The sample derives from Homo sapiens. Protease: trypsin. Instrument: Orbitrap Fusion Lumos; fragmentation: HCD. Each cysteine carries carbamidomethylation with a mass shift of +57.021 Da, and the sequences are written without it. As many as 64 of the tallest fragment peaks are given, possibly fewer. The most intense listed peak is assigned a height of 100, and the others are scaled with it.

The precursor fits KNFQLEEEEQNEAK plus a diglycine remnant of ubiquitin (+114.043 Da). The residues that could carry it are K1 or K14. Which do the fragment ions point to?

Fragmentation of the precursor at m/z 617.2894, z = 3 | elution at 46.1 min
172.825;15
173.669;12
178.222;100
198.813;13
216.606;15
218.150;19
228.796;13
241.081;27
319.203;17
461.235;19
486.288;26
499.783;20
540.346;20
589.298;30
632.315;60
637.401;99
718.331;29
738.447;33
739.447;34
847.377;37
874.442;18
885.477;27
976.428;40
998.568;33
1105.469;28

For b4 at 632.315, y7 at 847.377 and y8 at 976.428, K1 gives a match and placement on K14 gives none. K1 bears the modification, and the peptide is K(+114.04)NFQLEEEEQNEAK.

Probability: 99%
Peaks accounted for: {"y2": 218.15, "y4": 461.24, "y5": 589.30, "y6": 718.33, "y7": 847.38, "y8": 976.43, "y9": 1105.47, "b4": 632.32, "b6": 874.44}